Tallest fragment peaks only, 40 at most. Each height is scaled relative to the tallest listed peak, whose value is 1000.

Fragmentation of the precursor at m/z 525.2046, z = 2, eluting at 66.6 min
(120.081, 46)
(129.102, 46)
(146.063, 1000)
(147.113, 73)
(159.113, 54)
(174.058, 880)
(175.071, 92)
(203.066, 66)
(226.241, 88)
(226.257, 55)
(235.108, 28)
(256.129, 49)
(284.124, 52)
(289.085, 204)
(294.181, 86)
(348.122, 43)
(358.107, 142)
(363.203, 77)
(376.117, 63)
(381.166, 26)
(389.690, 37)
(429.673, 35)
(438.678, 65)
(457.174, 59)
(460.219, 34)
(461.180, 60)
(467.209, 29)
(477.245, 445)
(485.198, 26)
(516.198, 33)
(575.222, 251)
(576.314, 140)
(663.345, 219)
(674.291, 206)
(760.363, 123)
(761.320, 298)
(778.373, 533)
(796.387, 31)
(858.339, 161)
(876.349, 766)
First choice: (ac)-MDSVNS(ph)FK
Match probability: 0.99
Elemental formula: C41H65N10O18PS
Monoisotopic mass: 1048.3937 Da
Backbone bonds with an ion: 7 of 7
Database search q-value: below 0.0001
Measured neutral mass: 1048.395 Da
Order not fixed by the main ion series: none
Fragment annotation: 120.081 imm F, 129.102 y1-H2O, 146.063 a1, 147.113 y1, 174.058 b1, 175.071 DS-CO internal, 203.066 DS internal, 289.085 b2, 294.181 y2, 348.122 a3, 358.107 b3-H2O, 363.203 y3-H3PO4, 376.117 b3, 381.166 y6++, 389.690 y7-H3PO4++, 429.673 y7-H2O++, 438.678 y7++, 457.174 b4-H2O, 461.180 y3, 477.245 y4-H3PO4, 516.198 parent-H2O++, 575.222 y4, 576.314 y5-H3PO4, 663.345 y6-H3PO4, 674.291 y5, 761.320 y6, 778.373 y7-H3PO4, 858.339 y7-H2O, 876.349 y7

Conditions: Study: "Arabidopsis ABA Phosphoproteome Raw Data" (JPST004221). The biological source of the sample is Arabidopsis thaliana. The protease here was trypsin. The measurements used Q Exactive as the mass spectrometer and HCD for fragmentation.